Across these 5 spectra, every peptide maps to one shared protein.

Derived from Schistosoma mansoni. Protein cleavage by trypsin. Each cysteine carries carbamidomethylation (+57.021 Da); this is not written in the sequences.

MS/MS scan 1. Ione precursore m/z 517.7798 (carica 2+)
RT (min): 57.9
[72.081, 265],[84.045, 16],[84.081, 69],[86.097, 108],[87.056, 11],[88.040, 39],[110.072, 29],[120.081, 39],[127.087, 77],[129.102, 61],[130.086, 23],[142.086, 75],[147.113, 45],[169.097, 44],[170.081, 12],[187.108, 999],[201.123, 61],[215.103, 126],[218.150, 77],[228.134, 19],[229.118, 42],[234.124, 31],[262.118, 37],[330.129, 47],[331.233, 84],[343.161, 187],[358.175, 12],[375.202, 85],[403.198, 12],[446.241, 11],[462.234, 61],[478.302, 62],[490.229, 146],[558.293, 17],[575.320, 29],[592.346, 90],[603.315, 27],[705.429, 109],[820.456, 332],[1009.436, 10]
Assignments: [(187.108, "a2+"), (820.456, "y7+"), (72.081, "imm V"), (343.161, "int DIN"), (490.229, "int DINF"), (215.103, "b2+"), (705.429, "y6+"), (86.097, "imm L/I"), (592.346, "y5+"), (375.202, "int INF"), (331.233, "y3+"), (218.150, "y2+"), (84.081, "imm K-NH3"), (478.302, "y4+"), (201.123, "y2-NH3+"), (129.102, "y1-H2O+"), (330.129, "b3+"), (147.113, "y1+"), (229.118, "int DI"), (120.081, "imm F"), (88.040, "a1+"), (262.118, "int NF"), (234.124, "int NF-CO"), (575.320, "y5-NH3+"), (130.086, "y1-NH3+"), (228.134, "int IN"), (87.056, "imm N"), (446.241, "int NFLA")]
Match: DVDINFLAK
Certainty: 99%

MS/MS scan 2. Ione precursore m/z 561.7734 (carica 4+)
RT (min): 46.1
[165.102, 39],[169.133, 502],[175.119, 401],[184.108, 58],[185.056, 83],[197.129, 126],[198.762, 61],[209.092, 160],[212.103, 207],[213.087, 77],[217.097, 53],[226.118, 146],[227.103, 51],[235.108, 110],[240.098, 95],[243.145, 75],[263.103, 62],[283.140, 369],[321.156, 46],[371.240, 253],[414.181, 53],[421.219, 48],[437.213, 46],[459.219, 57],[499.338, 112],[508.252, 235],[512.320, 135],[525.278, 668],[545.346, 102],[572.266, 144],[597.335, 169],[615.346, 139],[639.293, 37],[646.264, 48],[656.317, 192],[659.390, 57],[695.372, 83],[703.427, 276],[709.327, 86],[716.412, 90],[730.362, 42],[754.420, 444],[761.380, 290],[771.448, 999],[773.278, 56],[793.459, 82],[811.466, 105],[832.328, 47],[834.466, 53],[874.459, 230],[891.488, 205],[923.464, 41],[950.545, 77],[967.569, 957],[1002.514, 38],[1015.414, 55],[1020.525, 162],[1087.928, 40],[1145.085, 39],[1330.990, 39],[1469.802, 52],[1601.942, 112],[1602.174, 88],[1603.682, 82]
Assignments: [(771.448, "y6+"), (967.569, "y8+"), (525.278, "b5+"), (169.133, "int PV-CO"), (754.420, "y6-NH3+"), (175.119, "y1+"), (283.140, "int PNA"), (371.240, "int ITR"), (508.252, "b5-NH3+"), (212.103, "int PN"), (656.317, "b6+"), (597.335, "int PEITR"), (209.092, "int PE-H2O"), (226.118, "b2-NH3+"), (197.129, "int PV"), (235.108, "int DF-CO"), (545.346, "y4+"), (950.545, "y8-NH3+"), (213.087, "int DP"), (243.145, "b2+"), (263.103, "int DF"), (184.108, "int PN-CO"), (1015.414, "b9+"), (414.181, "int PNAM"), (227.103, "int PE"), (437.213, "b4-NH3+"), (730.362, "y12++"), (639.293, "b6-NH3+")]
Match: NKPNAMEDDFDPVPEITRR
Certainty: 99%

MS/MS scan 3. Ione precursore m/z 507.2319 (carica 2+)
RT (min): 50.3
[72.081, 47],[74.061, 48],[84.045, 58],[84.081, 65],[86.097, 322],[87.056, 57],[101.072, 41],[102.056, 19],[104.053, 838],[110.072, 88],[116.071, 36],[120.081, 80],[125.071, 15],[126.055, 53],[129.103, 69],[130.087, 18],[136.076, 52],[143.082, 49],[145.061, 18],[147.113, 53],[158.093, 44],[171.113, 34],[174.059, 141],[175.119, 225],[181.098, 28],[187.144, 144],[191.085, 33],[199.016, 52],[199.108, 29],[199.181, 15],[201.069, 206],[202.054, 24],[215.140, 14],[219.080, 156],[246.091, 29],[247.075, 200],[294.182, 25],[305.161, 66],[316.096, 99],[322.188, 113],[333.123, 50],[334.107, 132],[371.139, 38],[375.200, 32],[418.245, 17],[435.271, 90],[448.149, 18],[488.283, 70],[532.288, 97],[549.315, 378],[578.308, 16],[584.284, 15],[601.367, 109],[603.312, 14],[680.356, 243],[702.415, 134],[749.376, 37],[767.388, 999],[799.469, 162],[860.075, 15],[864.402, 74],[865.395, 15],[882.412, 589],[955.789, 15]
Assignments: [(767.388, "y6+"), (104.053, "imm M"), (882.412, "y7+"), (549.315, "y4+"), (86.097, "imm L/I"), (680.356, "y5+"), (175.119, "y1+"), (247.075, "b2+"), (219.080, "a2+"), (334.107, "b3+"), (322.188, "y2+"), (316.096, "b3-H2O+"), (532.288, "y4-NH3+"), (435.271, "y3+"), (120.081, "imm F"), (864.402, "y7-H2O+"), (305.161, "y2-NH3+"), (87.056, "imm N"), (333.123, "int SMN"), (158.093, "y1-NH3+"), (749.376, "y6-H2O+"), (375.200, "int NLF"), (246.091, "int MN"), (448.149, "int DSMN"), (418.245, "y3-NH3+"), (865.395, "y7-NH3+")]
Match: MDSMNLFR
Certainty: 99%

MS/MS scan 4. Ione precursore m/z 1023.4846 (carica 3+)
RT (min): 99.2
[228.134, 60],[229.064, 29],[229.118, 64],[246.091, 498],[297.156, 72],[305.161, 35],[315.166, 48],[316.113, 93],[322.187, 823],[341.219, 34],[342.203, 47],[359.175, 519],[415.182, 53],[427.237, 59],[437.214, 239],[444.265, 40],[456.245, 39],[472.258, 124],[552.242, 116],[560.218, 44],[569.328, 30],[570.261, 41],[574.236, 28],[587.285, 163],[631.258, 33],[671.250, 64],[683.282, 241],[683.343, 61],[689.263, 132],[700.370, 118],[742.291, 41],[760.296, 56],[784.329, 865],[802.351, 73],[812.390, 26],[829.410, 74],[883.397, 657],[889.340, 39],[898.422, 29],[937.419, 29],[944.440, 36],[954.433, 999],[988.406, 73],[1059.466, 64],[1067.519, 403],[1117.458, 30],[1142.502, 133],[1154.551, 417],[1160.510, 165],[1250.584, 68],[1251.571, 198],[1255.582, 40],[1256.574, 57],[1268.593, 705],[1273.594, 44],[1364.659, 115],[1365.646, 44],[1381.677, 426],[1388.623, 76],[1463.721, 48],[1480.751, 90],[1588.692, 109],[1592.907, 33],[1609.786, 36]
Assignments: [(954.433, "y8+"), (784.329, "y6+"), (322.187, "y2+"), (1268.593, "y11+"), (883.397, "y7+"), (359.175, "b3+"), (246.091, "b2+"), (1381.677, "y12+"), (1154.551, "y10+"), (1067.519, "y9+"), (683.282, "y5+"), (437.214, "y3+"), (1251.571, "y11-NH3+"), (1160.510, "b10+"), (587.285, "b5+"), (1142.502, "b10-H2O+"), (472.258, "b4+"), (700.370, "b6+"), (552.242, "y4+"), (1364.659, "y12-NH3+"), (1588.692, "b14+"), (316.113, "int DAE"), (1480.751, "y13+"), (1388.623, "b12+"), (829.410, "b7+"), (297.156, "int LNS-H2O"), (1250.584, "y11-H2O+"), (1059.466, "b9+"), (229.118, "int ID"), (683.343, "b6-NH3+"), (228.134, "int NL"), (1256.574, "b11-NH3+"), (415.182, "int DAEV"), (315.166, "int LNS"), (1463.721, "y13-NH3+"), (342.203, "int LID"), (1273.594, "b11+"), (570.261, "b5-NH3+"), (444.265, "a4+"), (1255.582, "b11-H2O+"), (456.245, "int NLID"), (1609.786, "y14+"), (944.440, "b8+"), (305.161, "y2-NH3+"), (341.219, "int NLI"), (898.422, "y16++"), (229.064, "b2-NH3+"), (812.390, "b7-NH3+")]
Match: MNLIDLEDDTIDAEVLNSLAVTMDDFR
Certainty: 99%

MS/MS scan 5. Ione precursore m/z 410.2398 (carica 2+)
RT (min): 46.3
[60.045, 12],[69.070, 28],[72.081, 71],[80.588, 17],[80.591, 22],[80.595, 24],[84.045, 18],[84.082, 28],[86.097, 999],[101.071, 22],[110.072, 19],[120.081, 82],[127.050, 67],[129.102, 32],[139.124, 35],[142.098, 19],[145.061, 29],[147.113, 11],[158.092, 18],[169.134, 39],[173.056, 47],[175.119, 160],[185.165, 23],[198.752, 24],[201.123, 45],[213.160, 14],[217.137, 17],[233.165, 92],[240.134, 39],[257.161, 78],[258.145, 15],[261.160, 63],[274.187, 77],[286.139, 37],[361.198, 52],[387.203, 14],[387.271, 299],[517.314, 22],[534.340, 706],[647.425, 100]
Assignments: [(86.097, "imm L/I"), (534.340, "y4+"), (387.271, "y3+"), (175.119, "y1+"), (647.425, "y5+"), (233.165, "int IF-CO"), (120.081, "imm F"), (257.161, "y2-NH3+"), (274.187, "y2+"), (72.081, "imm V"), (261.160, "int IF"), (173.056, "b2+"), (286.139, "b3+"), (145.061, "a2+"), (185.165, "int IV-CO"), (517.314, "y4-NH3+"), (158.092, "y1-NH3+"), (258.145, "a3+"), (213.160, "int IV")]
Match: GDIFIVR
Certainty: 99%

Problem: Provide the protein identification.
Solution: vesicle-fusing ATPase (G4M0P7).

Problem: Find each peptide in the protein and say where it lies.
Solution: MDSMNLFR (43-50), GDIFIVR (146-152), MNLIDLEDDTIDAEVLNSLAVTMDDFR (424-450), DVDINFLAK (666-674), NKPNAMEDDFDPVPEITRR (712-730).

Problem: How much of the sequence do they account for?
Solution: The peptides cover 70 of the 803 residues, i.e. 9%.